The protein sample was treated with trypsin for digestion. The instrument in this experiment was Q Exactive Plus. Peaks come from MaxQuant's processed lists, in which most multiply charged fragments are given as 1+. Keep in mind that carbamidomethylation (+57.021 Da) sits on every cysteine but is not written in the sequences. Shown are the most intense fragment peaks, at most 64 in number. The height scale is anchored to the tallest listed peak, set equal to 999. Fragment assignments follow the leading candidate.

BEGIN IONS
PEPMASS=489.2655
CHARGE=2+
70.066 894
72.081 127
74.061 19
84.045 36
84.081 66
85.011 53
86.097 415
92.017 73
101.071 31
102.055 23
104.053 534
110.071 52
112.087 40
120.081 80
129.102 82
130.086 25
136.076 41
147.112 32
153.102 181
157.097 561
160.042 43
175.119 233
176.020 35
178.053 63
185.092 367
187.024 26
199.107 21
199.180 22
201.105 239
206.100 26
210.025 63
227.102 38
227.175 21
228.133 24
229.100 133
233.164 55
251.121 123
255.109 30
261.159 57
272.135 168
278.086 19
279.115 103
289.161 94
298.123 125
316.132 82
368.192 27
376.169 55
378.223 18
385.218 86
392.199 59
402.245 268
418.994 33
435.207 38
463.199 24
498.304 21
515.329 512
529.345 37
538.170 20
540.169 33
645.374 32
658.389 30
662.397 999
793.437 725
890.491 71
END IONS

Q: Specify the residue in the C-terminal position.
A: It is arginine (R).

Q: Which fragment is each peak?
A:
m/z 175.119: y1 +R
m/z 289.161: y2 +N
m/z 402.245: y3 +I
m/z 515.329: y4 +I
m/z 662.397: y5 +F
m/z 793.437: y6 +M
m/z 890.491: y7 +P
m/z 185.092: b2 +SP
m/z 316.132: b3 +M
m/z 463.199: b4 +F
m/z 272.135: y2-NH3
m/z 385.218: y3-NH3
m/z 498.304: y4-NH3
m/z 645.374: y5-NH3
m/z 298.123: b3-H2O
m/z 157.097: a2
m/z 435.207: a4
m/z 199.180: internal-II-CO
m/z 201.105: internal-PM-CO
m/z 227.175: internal-II
m/z 228.133: internal-IN
m/z 229.100: internal-PM
m/z 233.164: internal-FI-CO
m/z 251.121: internal-MF-CO
m/z 261.159: internal-FI
m/z 279.115: internal-MF
m/z 376.169: internal-PMF
m/z 392.199: internal-MFI
m/z 70.066: imm P
m/z 86.097: imm L/I
m/z 104.053: imm M
m/z 112.087: imm R-NH3
m/z 120.081: imm F

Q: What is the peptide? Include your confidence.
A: SPMFIINR
Estimated confidence: very strong

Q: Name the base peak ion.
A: The signal at m/z 662.397 is annotated y5: the last 5 residues (FIINR), charge 1+.

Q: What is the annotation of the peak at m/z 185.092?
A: The identity of the m/z 185.092 peak is b2: the first 2 residues (SP), charge 1+.

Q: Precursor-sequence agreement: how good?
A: The deviation from the calculated m/z of 489.2655 is 0.0 ppm.

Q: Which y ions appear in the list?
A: y1, y2, y3, y4, y5, y6 and y7.